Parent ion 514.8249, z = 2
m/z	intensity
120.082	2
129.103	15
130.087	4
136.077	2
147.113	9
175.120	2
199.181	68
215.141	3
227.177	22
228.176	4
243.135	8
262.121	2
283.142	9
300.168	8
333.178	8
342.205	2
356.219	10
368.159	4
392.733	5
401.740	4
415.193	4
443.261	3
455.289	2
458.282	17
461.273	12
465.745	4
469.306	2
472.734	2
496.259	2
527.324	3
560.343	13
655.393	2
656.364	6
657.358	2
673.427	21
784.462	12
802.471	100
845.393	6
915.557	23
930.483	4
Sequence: IIELVKGEK - 0.99
Theoretical neutral mass: 1027.6277 Da
Bonds covered: 7 of 8
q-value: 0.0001
Precursor neutral mass: 1027.635 Da
Fragment matches: y1-H2O (129.103) | y1-NH3 (130.087) | y1 (147.113) | a2 (199.181) | int(IE-CO) (215.141) | b2 (227.177) | int(IE) (243.135) | y3 (333.178) | int(ELV) (342.205) | b3 (356.219) | y7-H2O++ (392.733) | y7++ (401.740) | y4-H2O (443.261) | int(IELV) (455.289) | y8++ (458.282) | y4 (461.273) | b4 (469.306) | y5 (560.343) | y6 (673.427) | y7-H2O (784.462) | y7 (802.471) | y8 (915.557)

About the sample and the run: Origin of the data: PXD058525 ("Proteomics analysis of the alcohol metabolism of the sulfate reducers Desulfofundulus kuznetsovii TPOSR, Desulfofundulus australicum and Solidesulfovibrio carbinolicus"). The sample: material: cells; genotype: wild type; treatment: electron donor: methanol; dose: 20 mM; medium: sulfate basal medium with cobalt and vitamin B12; time: mid-exponential phase. Proteins were subjected to digestion with trypsin. The measurements used Orbitrap Exploris 480 as the mass spectrometer and HCD for fragmentation.